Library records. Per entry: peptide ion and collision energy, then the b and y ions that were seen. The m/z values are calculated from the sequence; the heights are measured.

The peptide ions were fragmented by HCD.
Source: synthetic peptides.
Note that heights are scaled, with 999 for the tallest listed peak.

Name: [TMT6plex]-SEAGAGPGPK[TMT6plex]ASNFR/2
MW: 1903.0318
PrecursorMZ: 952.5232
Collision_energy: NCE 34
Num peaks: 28
175.119 999 y1
317.202 340 b1
322.187 50 y2
436.230 60 y3
446.245 500 b2
517.282 230 b3
523.262 160 y4
574.303 360 b4
594.299 100 y5
601.846 70 y9++
630.357 100 y10++
645.341 280 b5
655.877 70 b10++
702.362 290 b6
729.904 120 y13++
791.933 80 b13++
856.436 150 b8
865.467 160 b14++
1048.610 120 y7
1105.632 90 y8
1202.684 190 y9
1259.706 270 y10
1330.743 80 y11
1381.784 90 b11
1387.764 170 y12
1458.802 200 y13
1587.844 100 y14
1729.927 180 b14

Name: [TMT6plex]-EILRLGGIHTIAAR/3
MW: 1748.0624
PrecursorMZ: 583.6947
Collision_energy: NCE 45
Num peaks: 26
175.119 999 y1
246.156 80 y2
317.193 170 y3
334.696 90 y6++
359.213 380 b1
371.245 160 b4++
430.277 390 y4
472.297 519 b2
484.808 280 b7++
531.325 619 y5
541.350 589 b8++
582.852 70 y11++
585.381 230 b3
609.880 470 b9++
639.394 500 y12++
660.404 170 b10++
668.384 370 y6
695.936 170 y13++
716.945 90 b11++
781.468 60 y7
787.983 70 b13++
838.489 120 y8
895.511 400 y9
968.609 80 b7
1008.595 390 y10
1081.693 60 b8

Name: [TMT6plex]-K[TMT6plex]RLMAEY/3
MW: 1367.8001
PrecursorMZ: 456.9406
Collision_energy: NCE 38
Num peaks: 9
182.081 999 y1
294.218 96 b1++
311.124 24 y2
372.268 169 b2++
428.810 72 b3++
494.331 301 b4++
529.849 217 b5++
587.428 24 b1
594.370 265 b6++

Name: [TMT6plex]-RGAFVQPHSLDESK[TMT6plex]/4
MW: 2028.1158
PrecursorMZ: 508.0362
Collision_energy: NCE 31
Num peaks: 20
374.884 434 b8+++
376.276 391 y1
380.737 130 b5++
403.895 825 b9+++
441.589 174 b10+++
444.766 695 b6++
463.308 652 y2
479.932 912 b11+++
493.293 217 b7++
522.946 261 b12+++
551.956 43 b13+++
561.822 391 b8++
571.306 87 y8++
592.350 565 y3
605.338 130 b9++
707.377 999 y4
719.394 87 b11++
820.461 391 y5
888.525 87 b6
907.493 348 y6

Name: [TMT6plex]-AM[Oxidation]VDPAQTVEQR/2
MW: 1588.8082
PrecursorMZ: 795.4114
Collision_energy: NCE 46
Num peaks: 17
175.119 440 y1
301.207 529 b1
303.178 579 y2
380.701 10 y6++
432.220 60 y3
448.243 90 b2
531.289 90 y4
547.311 30 b3
632.336 50 y5
662.338 150 b4
759.391 20 b5
760.395 40 y6
830.428 70 b6
831.432 50 y7
928.485 999 y8
1043.512 20 y9
1142.580 10 y10

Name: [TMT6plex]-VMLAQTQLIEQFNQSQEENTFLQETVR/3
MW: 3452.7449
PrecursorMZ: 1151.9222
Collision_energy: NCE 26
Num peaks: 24
175.119 423 y1
274.187 188 y2
329.239 165 b1
375.235 552 y3
504.278 729 y4
573.363 176 b3
632.336 893 y5
644.400 270 b4
745.420 740 y6
772.459 458 b5
873.507 294 b6
892.489 588 y7
993.536 458 y8
1001.565 623 b7
1107.579 411 y9
1114.649 834 b8
1227.733 999 b9
1236.622 306 y10
1356.776 470 b10
1365.664 341 y11
1484.834 270 b11
1493.723 141 y12
1580.755 259 y13
1631.903 153 b12

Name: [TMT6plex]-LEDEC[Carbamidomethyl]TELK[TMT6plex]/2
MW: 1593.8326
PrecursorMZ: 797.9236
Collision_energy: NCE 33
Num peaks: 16
343.254 509 b1
376.276 789 y1
472.297 400 b2
489.360 500 y2
587.324 999 b3
618.402 180 y3
716.366 240 b4
719.450 180 y4
876.397 130 b5
879.481 180 y5
977.445 60 b6
1008.523 360 y6
1106.487 260 b7
1123.550 120 y7
1219.571 120 b8
1252.593 140 y8

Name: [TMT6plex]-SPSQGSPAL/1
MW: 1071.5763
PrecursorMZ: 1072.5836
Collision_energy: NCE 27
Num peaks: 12
300.192 50 y3
317.202 230 b1
387.224 20 y4
414.255 10 b2
501.287 90 b3
572.304 20 y6
629.346 260 b4
686.367 200 b5
756.389 649 y8
773.399 999 b6
870.452 20 b7
941.489 240 b8

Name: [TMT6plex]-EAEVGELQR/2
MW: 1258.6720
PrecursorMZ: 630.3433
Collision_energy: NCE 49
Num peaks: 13
175.119 929 y1
303.178 120 y2
359.213 500 b1
416.262 240 y3
430.250 300 b2
559.292 999 b3
602.326 50 y5
658.361 210 b4
701.394 140 y6
715.382 440 b5
844.425 290 b6
901.474 100 y8
1085.568 40 b8